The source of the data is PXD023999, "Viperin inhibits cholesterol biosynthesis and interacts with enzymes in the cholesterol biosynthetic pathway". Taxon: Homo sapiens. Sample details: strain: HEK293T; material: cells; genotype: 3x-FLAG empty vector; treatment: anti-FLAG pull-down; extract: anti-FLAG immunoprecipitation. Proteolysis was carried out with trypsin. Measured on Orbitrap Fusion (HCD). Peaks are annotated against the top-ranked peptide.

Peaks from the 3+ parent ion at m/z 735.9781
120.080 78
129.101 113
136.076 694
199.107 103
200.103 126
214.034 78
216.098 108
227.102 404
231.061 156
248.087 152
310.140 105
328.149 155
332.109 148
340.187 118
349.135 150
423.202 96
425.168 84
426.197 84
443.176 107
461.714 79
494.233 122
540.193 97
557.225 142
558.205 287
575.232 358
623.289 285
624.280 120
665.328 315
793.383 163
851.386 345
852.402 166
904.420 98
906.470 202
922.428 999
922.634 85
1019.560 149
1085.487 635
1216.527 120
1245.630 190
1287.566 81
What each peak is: imm. Y (136.08) | internal PE-CO (199.11) | internal AQ (200.10) | internal TN (216.10) | internal PE (227.10) | y2-NH3 (231.06) | y2 (248.09) | internal PET-H2O (310.14) | internal PET (328.15) | y3-NH3 (332.11) | y3 (349.14) | b4 (423.20) | b8++ (426.20) | internal TDPE (443.18) | b9++ (461.71) | b5 (494.23) | y5-H2O (557.23) | y5-NH3 (558.21) | y5 (575.23) | b8 (851.39) | b9-H2O (904.42) | b9 (922.43) | b10 (1085.49) | b11 (1216.53) | b12 (1287.57)
Top candidate: GHLDAELDAYMAQTDPETND
ID confidence: high
Molecular formula: C91H136N24O38S; Theoretical neutral mass: 2204.9168 Da; Error: -2.0 ppm; Intensity explained: 72%; Backbone bonds with an ion: 10 of 19; Protein match: Chromatin target of PRMT1 protein (CHTOP, Q9Y3Y2); Residues: 229-248; Taxon: Homo sapiens; Measured neutral mass: 2204.912 Da; Residues whose order the peaks leave open: G1-D4, E6-D8, Q13-D15, P16-E17, N19-D20